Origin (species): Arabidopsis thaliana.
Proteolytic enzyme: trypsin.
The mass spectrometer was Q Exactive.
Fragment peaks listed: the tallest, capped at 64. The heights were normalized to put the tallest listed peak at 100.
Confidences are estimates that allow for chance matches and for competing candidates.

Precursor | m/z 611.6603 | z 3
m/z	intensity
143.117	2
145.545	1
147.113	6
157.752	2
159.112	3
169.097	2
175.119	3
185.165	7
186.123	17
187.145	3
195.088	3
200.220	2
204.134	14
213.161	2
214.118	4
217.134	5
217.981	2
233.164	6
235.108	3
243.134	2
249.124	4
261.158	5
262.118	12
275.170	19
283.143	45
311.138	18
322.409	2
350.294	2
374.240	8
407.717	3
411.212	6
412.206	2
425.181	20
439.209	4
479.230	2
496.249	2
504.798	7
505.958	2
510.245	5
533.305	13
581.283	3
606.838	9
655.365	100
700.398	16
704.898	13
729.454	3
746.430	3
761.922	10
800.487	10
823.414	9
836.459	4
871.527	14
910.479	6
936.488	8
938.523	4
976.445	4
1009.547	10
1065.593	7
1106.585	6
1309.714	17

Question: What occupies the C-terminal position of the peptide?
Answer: Lysine, i.e. K.

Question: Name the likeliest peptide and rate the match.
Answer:
- YFNVPFGHAAIELVAGK - 0.99

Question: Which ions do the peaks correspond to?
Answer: {"y1": 147.113, "int LV-CO": 185.165, "y2-H2O": 186.123, "int GH": 195.088, "y2": 204.134, "int LV": 213.161, "int NV": 214.118, "int IE": 243.134, "int FN": 262.118, "y3": 275.170, "a2": 283.143, "b2": 311.138, "y4": 374.240, "b3": 425.181, "int PFGH": 439.209, "y10^2": 504.798, "int PFGHA": 510.245, "y11^2": 533.305, "int PFGHAA": 581.283, "y12^2": 606.838, "y13^2": 655.365, "y14^2": 704.898, "y7": 729.454, "y15^2": 761.922, "y8": 800.487, "y9": 871.527, "y11": 1065.593, "y13": 1309.714}

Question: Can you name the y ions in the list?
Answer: y1, y2, y3, y4, y7, y8, y9, y10, y11, y12, y13, y14 and y15.

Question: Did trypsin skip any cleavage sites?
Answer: No missed sites.

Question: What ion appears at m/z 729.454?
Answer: Peak at m/z 729.454, assigned y7: the last 7 residues (IELVAGK), charge 1+.